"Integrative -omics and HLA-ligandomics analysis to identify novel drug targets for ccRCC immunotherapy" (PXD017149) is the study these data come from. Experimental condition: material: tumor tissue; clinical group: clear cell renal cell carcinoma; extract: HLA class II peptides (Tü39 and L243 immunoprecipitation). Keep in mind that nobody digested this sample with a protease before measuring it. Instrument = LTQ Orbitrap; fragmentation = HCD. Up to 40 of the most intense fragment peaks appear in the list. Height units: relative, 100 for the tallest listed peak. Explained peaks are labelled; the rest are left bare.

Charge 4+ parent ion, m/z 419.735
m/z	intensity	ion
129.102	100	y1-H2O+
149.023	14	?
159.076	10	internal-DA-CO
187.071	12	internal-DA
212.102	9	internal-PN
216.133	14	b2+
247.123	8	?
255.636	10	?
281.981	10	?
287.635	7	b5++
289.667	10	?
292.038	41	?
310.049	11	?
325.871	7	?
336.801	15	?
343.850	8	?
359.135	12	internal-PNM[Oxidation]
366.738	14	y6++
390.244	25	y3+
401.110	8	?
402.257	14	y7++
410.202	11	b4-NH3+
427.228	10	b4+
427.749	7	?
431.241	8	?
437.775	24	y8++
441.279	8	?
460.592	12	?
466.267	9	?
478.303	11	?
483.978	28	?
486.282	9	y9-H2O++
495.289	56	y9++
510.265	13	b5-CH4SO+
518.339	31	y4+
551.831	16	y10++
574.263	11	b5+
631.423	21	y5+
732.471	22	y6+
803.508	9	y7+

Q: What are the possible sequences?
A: SKPNM[Oxidation]IDAATLKSRK
How sure: very high, 99%

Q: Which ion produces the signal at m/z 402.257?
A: m/z 402.257 corresponds to y7++, i.e. the last 7 residues (ATLKSRK), charge 2+.